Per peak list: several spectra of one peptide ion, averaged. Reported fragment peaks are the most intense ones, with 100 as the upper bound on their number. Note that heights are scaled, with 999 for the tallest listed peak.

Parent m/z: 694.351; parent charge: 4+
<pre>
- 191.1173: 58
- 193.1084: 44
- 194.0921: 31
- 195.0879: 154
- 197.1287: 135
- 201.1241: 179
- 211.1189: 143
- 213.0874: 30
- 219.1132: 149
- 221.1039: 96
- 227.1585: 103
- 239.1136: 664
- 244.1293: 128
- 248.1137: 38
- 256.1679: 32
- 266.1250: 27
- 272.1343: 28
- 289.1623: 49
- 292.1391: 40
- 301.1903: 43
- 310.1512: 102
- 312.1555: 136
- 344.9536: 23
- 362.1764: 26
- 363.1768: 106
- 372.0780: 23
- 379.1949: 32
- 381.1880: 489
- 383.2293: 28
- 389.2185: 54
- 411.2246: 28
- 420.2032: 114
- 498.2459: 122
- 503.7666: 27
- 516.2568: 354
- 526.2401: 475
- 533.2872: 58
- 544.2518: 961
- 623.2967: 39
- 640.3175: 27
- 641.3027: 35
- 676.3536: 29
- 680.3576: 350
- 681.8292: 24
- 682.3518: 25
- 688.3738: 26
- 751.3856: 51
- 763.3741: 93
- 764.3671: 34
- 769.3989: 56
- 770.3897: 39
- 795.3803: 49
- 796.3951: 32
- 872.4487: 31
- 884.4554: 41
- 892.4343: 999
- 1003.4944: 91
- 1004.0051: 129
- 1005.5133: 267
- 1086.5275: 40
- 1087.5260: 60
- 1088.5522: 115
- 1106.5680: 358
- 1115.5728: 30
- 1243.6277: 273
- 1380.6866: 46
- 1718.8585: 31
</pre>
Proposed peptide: HTAAYPKPVDVNTHHTLPDFIMNR 0.99
Mods: none; Molecular formula: C124H188N36O35S; Calculated monoisotopic mass: 2773.3759 Da; Share of listed intensity explained: 81%; Backbone bonds with an ion: 16 of 23; Source protein: Aconitate hydratase B (acnB, P36683); Residues: 444-467
Peak annotations: int. PV at 197.1287; a(2) at 211.1189; int. PD at 213.0874; b(2)-H2O at 221.1039; b(2) at 239.1136; int. TAA at 244.1293; y(2)-NH3 at 272.1343; y(2) at 289.1623; b(3)-H2O at 292.1391; b(3) at 310.1512; int. PVD at 312.1555; b(4)-H2O at 363.1768; b(4) at 381.1880; int. YPK at 389.2185; int. PVDV at 411.2246; y(3) at 420.2032; y(4)-NH3 at 516.2568; b(5)-H2O at 526.2401; y(4) at 533.2872; b(5) at 544.2518; b(6)-H2O at 623.2967; b(6) at 641.3027; y(5) at 680.3576; b(7)-H2O at 751.3856; b(7) at 769.3989; b(7) isotope at 770.3897; y(6) at 795.3803; y(6) isotope at 796.3951; y(7) at 892.4343; y(17)++ at 1003.4944; y(17)++ isotope at 1004.0051; y(8) at 1005.5133; y(9)-H2O at 1088.5522; y(9) at 1106.5680; y(10) at 1243.6277; y(11) at 1380.6866

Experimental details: The specimen is from Escherichia coli. The fragmentation method was HCD.